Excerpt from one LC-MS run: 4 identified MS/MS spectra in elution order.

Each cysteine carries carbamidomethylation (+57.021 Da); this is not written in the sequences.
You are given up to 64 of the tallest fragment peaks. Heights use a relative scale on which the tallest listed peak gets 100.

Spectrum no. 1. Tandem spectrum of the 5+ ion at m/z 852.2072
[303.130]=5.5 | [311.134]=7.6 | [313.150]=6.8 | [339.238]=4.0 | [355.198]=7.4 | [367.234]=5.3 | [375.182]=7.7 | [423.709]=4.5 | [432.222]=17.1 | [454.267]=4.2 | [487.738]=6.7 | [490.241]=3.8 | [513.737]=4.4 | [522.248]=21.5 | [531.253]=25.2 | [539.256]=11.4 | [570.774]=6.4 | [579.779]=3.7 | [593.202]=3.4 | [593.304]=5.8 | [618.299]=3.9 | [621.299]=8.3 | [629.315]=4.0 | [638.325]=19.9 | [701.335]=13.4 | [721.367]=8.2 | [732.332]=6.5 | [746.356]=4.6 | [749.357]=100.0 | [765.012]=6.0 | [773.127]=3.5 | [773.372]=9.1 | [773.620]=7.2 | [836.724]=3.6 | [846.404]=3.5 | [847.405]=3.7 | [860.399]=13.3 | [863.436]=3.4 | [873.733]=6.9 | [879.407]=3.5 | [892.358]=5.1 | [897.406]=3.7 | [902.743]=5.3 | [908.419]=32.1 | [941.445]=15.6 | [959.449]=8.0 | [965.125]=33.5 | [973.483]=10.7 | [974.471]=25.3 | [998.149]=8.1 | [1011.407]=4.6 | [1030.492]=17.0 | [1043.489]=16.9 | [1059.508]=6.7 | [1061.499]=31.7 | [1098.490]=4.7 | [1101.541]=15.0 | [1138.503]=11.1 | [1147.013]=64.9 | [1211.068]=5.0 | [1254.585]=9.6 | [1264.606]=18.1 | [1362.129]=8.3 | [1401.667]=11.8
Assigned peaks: 490.241 (y3) | 618.299 (y4) | 746.356 (y5) | 860.399 (y6) | 973.483 (y7) | 1101.541 (y8) | 1264.606 (y9) | 1401.667 (y10) | 701.335 (y10^2+) | 908.419 (y14^2+) | 1098.490 (y17^2+) | 1147.013 (y18^2+) | 765.012 (y18^3+) | 1211.068 (y19^2+) | 1254.585 (y20^2+) | 836.724 (y20^3+) | 879.407 (y21^3+) | 1362.129 (y22^2+) | 941.445 (y23^3+) | 965.125 (y24^3+) | 998.149 (y25^3+) | 1030.492 (y26^3+) | 1059.508 (y27^3+) | 1138.503 (y18-NH3^2+) | 974.471 (b18-NH3^2+) | 303.130 (internal-SQS) | 313.150 (internal-PQS) | 355.198 (internal-SPVA) | 367.234 (internal-PVAV) | 454.267 (internal-PVAVS) | 593.202 (internal-PGCYD)
Rank 1: [Acetyl]-QAQQMVQPQSPVAVSQSKPGCYDNGKHYQINQQWER - 99%
Modified residues: acetylation on the N-terminus; Theoretical neutral mass: 4255.9916 Da; Protein's organism: Homo sapiens

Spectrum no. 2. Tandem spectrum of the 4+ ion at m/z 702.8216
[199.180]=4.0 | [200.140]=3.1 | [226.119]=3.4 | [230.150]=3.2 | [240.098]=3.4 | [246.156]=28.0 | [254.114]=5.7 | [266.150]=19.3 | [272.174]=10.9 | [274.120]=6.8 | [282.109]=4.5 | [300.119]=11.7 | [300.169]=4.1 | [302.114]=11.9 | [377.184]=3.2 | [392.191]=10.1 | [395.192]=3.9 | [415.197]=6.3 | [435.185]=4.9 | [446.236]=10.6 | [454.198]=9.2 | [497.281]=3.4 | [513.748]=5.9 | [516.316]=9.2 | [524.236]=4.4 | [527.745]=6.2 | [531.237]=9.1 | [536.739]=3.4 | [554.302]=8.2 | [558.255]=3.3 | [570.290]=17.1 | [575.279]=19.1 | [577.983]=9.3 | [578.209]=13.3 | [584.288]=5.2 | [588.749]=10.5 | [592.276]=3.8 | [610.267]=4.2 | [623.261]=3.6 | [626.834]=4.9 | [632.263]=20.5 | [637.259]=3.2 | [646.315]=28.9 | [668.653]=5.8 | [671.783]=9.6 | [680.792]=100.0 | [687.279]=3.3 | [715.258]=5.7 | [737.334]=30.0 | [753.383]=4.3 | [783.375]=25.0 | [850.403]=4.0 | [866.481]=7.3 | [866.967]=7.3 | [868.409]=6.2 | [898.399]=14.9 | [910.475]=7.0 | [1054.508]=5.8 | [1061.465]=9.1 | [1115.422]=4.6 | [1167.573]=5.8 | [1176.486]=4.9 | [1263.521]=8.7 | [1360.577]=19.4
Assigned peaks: 246.156 (y2) | 446.236 (y4) | 575.279 (y5) | 646.315 (y6) | 783.375 (y7) | 392.191 (y7^2+) | 898.399 (y8) | 1061.465 (y9) | 531.237 (y9^2+) | 1176.486 (y10) | 588.749 (y10^2+) | 1263.521 (y11) | 632.263 (y11^2+) | 1360.577 (y12) | 680.792 (y12^2+) | 454.198 (y12^3+) | 737.334 (y13^2+) | 282.109 (b4^2+) | 558.255 (y5-NH3) | 623.261 (y11-H2O^2+) | 671.783 (y12-H2O^2+) | 230.150 (internal-TK) | 272.174 (internal-WI-CO) | 274.120 (internal-DW-CO) | 300.119 (internal-PSD) | 300.169 (internal-WI) | 302.114 (internal-DW) | 415.197 (internal-DWI) | 578.209 (internal-PSDYD)
Rank 1: [Carbamyl]-M[Oxidation]DKEETKDWILPSDYDHAEAEAR - 90%
Modified residues: carbamylation on the N-terminus and oxidation on M1; Theoretical neutral mass: 2807.2345 Da; Protein's organism: Homo sapiens

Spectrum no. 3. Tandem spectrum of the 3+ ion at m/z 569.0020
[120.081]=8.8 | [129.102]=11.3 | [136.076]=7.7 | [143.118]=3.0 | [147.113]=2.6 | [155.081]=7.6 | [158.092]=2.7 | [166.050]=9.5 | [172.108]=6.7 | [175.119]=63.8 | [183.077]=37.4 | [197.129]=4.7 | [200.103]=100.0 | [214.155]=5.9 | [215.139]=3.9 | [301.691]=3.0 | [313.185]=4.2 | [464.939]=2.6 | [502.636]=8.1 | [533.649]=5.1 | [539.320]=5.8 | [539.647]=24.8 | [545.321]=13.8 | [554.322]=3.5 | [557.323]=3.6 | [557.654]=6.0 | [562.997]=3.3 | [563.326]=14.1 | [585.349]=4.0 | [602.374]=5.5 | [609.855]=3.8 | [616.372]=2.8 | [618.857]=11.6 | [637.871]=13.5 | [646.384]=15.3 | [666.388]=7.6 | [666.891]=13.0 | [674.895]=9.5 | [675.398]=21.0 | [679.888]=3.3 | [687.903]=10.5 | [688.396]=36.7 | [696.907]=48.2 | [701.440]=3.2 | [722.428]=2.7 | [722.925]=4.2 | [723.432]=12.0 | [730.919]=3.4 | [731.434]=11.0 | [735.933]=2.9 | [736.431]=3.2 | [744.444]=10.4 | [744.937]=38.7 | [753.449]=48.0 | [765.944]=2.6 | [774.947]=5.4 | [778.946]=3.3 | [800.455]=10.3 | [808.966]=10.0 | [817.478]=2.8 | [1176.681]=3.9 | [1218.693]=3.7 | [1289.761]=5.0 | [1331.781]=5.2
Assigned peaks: 175.119 (y1) | 602.374 (y5) | 301.691 (y5^2+) | 701.440 (y6) | 646.384 (y11^2+) | 696.907 (y12^2+) | 464.939 (y12^3+) | 753.449 (y13^2+) | 502.636 (y13^3+) | 817.478 (y14^2+) | 545.321 (y14^3+) | 200.103 (b2) | 313.185 (b3) | 765.944 (b14^2+) | 158.092 (y1-NH3) | 585.349 (y5-NH3) | 637.871 (y11-NH3^2+) | 688.396 (y12-NH3^2+) | 744.444 (y13-H2O^2+) | 744.937 (y13-NH3^2+) | 808.966 (y14-NH3^2+) | 183.077 (b2-NH3) | 172.108 (a2) | 562.997 (precursor-H2O^3+) | 563.326 (precursor-NH3^3+) | 197.129 (internal-IT-H2O) | 215.139 (internal-IT) | 136.076 (immonium Y)
Rank 1: AQITGYRLTVGLTRR - 99%
Modified residues: none; Theoretical neutral mass: 1703.9795 Da; Protein's organism: Homo sapiens

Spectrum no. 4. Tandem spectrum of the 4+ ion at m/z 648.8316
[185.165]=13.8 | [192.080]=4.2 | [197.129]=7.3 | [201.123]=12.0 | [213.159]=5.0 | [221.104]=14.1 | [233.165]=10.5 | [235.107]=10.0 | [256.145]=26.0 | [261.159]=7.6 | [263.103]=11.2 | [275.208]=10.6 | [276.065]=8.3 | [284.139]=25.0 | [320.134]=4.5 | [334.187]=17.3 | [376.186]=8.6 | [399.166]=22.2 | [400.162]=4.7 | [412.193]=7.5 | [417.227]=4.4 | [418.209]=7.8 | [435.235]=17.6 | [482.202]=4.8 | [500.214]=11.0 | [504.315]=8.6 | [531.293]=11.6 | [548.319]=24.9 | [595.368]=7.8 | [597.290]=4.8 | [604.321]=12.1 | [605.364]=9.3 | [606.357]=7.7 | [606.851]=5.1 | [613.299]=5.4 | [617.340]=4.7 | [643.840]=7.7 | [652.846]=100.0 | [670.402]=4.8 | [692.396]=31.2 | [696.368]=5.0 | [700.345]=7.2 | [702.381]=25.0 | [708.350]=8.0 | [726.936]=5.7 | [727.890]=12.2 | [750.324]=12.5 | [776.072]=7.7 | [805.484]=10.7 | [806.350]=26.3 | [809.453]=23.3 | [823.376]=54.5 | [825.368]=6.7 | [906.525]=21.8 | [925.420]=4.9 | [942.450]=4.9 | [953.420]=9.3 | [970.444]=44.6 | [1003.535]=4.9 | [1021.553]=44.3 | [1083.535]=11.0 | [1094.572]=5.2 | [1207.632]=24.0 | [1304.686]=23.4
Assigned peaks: 275.208 (y2) | 504.315 (y4) | 605.364 (y5) | 692.396 (y6) | 805.484 (y7) | 906.525 (y8) | 1021.553 (y9) | 1207.632 (y10) | 604.321 (y10^2+) | 1304.686 (y11) | 652.846 (y11^2+) | 702.381 (y12^2+) | 1003.535 (y9-H2O) | 643.840 (y11-H2O^2+) | 376.186 (internal-DFI) | 399.166 (internal-PWD) | 500.214 (internal-PWDT) | 613.299 (internal-PWDTL)
Rank 1: [Acetyl]-M[Oxidation]HITLCDFIVPWDTLSTTQKK - 90%
Modified residues: acetylation on the N-terminus and oxidation on M1; Theoretical neutral mass: 2591.2764 Da; Protein's organism: Homo sapiens

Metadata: Sampled organism(s): Homo sapiens. Conditions of this sample: strain: primary adipose-derived stem cells; medium: StemPro E8 serum- and albumin-free medium; time: 24 h preconditioning; method: nanoUPLC C18 reversed phase, Q Exactive Plus, positive mode, label-free. The proteins were cleaved with trypsin. Spectra were acquired by HCD fragmentation.